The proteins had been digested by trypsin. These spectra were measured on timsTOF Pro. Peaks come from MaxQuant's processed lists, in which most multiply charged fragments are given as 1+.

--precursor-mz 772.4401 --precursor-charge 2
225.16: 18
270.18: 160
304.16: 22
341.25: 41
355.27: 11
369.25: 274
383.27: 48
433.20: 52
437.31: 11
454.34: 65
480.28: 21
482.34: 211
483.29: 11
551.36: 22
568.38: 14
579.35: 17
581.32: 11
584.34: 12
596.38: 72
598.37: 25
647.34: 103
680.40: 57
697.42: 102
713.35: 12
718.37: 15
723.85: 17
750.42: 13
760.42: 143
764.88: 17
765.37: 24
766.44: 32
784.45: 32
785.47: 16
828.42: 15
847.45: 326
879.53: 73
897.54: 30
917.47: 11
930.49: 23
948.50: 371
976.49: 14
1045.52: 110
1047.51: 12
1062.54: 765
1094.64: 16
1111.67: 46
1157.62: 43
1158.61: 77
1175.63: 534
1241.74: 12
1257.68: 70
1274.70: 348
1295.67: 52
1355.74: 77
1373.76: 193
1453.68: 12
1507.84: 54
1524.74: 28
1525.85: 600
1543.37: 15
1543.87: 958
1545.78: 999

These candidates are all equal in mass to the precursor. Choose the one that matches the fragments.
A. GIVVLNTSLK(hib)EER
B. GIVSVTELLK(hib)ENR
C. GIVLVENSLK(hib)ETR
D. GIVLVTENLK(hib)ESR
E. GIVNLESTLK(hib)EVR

A
The b and y ion matches total 18 for A, 3 for B, 6 for C, 6 for D and 3 for E.

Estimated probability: 90%
Marked peaks: 270.18 -> b3; 304.16 -> y2; 341.25 -> a4; 369.25 -> b4; 433.20 -> y3; 454.34 -> a5; 482.34 -> b5; 568.38 -> a6; 579.35 -> b6-NH3; 596.38 -> b6; 647.34 -> y4; 680.40 -> b7-NH3; 697.42 -> b7; 760.42 -> y5; 766.44 -> b8-H2O; 784.45 -> b8; 847.45 -> y6; 879.53 -> b9-H2O; 897.54 -> b9; 930.49 -> y7-H2O; 948.50 -> y7; 1045.52 -> y8-NH3; 1062.54 -> y8; 1094.64 -> b10-NH3; 1111.67 -> b10; 1157.62 -> y9-H2O; 1158.61 -> y9-NH3; 1175.63 -> y9; 1257.68 -> y10-NH3; 1274.70 -> y10; 1355.74 -> y11-H2O; 1373.76 -> y11; 1543.87 -> parent